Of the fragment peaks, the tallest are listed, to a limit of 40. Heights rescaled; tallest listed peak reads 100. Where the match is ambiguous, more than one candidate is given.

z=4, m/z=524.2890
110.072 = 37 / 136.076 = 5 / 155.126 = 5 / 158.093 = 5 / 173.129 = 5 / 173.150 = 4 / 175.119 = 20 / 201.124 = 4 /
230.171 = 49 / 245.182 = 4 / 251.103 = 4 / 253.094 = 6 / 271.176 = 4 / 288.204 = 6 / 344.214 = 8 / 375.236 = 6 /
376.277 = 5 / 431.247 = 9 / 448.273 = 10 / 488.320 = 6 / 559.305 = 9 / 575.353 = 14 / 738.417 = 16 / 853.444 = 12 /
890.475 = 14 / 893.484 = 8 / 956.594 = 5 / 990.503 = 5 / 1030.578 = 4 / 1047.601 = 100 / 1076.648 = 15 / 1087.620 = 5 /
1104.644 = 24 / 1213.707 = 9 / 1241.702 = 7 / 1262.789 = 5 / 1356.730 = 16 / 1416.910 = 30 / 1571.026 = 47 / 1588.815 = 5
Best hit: (tmt)-NSQTSK(tmt)HDYSLSLR (99%)
Molecular formula: C84[13C]8H150N24[15N]2O29
Calculated mass: 2093.1271 Da
Matched intensity: 53%
Backbone bonds with an ion: 11 of 13
Observed mass: 2093.127 Da
Order not fixed by the main ion series: T4-K6
Interpreted peaks:
- 110.072: Imm-H
- 136.076: Imm-Y
- 158.093: y1-NH3
- 175.119: y1
- 230.171: intact tag
- 271.176: y2-NH3
- 288.204: y2
- 344.214: b1
- 375.236: y3
- 431.247: b2
- 488.320: y4
- 559.305: b3
- 575.353: y5
- 738.417: y6
- 853.444: y7
- 990.503: y8
- 1076.648: a6
- 1087.620: b6-NH3
- 1104.644: b6
- 1213.707: a7
- 1241.702: b7
- 1356.730: b8
- 1588.815: b10-H2O

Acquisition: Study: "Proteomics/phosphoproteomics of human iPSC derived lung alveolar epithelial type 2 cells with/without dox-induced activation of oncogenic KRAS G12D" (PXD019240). Sample: Homo sapiens. Sample details: strain: iPSC line with NKX2-1 GFP and SFTPC tdTomato reporters; material: iPSC-derived alveolar epithelial type 2 cells; genotype: doxycycline-inducible KRAS G12D in AAVS1; extract: whole proteome; tmt mix: doxycycline vs vehicle. Digestion: trypsin. These spectra were measured on Q Exactive HF-X. These are deconvoluted peaks, so an ion of higher charge, the precursor included, can appear at its 1+ m/z.